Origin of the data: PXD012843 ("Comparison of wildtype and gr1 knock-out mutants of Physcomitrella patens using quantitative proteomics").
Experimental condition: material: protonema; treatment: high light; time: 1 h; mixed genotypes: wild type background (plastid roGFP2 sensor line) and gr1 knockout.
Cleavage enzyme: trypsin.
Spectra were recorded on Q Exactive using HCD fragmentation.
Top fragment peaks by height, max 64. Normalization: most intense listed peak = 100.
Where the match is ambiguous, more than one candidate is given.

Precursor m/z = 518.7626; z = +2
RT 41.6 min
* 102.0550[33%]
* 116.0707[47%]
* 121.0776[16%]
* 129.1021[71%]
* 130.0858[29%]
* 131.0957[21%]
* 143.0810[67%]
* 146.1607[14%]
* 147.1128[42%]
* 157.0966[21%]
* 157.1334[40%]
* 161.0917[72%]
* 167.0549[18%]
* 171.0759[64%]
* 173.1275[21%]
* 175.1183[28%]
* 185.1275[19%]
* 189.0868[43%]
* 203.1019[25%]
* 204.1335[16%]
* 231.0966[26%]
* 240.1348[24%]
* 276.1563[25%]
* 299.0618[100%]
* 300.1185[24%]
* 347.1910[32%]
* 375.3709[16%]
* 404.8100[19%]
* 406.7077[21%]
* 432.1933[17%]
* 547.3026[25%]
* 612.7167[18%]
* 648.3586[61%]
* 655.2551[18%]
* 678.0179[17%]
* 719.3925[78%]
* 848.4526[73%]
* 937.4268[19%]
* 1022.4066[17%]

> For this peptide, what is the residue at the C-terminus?
K (lysine).

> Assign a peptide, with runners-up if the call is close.
STEATSLAEK - 0.99

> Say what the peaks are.
719.3925 y7, 848.4526 y8, 161.0917 a2, 129.1021 y1-H2O, 171.0759 b2-H2O, 648.3586 y6, 189.0868 b2, 147.1128 y1, 157.1334 internal LA-CO, 102.0550 imm(E), 347.1910 y3, 130.0858 y1-NH3, 231.0966 internal TE, 203.1019 internal TE-CO, 276.1563 y2, 547.3026 y5, 300.1185 b3-H2O, 185.1275 internal LA

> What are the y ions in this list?
y1, y2, y3, y5, y6, y7 and y8.